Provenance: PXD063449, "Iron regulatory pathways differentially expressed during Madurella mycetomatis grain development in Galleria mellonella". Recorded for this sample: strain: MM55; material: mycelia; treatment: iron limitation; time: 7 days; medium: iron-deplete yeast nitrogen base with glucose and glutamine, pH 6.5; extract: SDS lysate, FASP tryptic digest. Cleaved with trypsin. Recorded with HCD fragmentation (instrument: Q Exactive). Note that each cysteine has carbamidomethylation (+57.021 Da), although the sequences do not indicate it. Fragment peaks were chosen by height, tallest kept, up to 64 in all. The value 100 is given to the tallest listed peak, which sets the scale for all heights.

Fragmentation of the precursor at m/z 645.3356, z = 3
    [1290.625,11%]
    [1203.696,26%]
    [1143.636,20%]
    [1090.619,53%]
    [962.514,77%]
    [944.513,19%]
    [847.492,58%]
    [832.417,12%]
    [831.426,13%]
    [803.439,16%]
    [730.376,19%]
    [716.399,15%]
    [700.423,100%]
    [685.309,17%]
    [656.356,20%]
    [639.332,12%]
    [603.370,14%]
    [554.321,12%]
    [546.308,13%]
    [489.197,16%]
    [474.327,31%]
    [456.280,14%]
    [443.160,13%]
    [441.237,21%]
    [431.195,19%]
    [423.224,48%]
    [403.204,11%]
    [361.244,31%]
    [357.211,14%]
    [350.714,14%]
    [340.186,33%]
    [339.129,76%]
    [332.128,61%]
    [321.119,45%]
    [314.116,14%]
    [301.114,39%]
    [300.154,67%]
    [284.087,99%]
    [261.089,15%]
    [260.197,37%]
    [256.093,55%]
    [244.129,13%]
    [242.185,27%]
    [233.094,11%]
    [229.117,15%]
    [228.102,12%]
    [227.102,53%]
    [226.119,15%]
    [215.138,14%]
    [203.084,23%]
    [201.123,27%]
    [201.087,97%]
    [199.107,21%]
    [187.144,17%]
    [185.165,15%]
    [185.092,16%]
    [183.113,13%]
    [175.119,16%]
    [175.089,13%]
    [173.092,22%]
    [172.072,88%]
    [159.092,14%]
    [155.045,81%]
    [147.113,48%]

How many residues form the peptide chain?
It has 17 residues.

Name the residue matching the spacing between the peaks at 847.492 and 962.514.
With a residue mass of 115.027, aspartate (D) matches the gap of 115.022.

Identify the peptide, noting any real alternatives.
#1 GNEMAEVLKDFPELTIK (confident, 99%)

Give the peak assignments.
147.113 (y1); 155.045 (b2-NH3); 172.072 (b2); 173.092 (internal AE-CO); 175.089 (internal MA-CO); 187.144 (internal LT-CO); 199.107 (internal PE-CO); 201.087 (internal AE); 201.123 (internal EV-CO); 203.084 (internal MA); 215.138 (internal LT); 227.102 (internal PE); 229.117 (internal EV); 233.094 (internal EM-CO); 242.185 (y2-H2O); 244.129 (internal KD); 260.197 (y2); 261.089 (internal EM); 284.087 (b3-NH3); 300.154 (internal AEV); 301.114 (b3); 314.116 (internal EMA-H2O); 332.128 (internal EMA); 340.186 (internal PEL); 350.714 (y6²⁺); 357.211 (internal LKD); 361.244 (y3); 431.195 (internal MAEV); 441.237 (internal PELT); 456.280 (internal VLKD); 474.327 (y4); 489.197 (internal DFPE); 554.321 (internal PELTI); 603.370 (y5); 639.332 (p-H2O³⁺); 700.423 (y6); 847.492 (y7); 944.513 (y8-H2O); 962.514 (y8); 1090.619 (y9); 1203.696 (y10)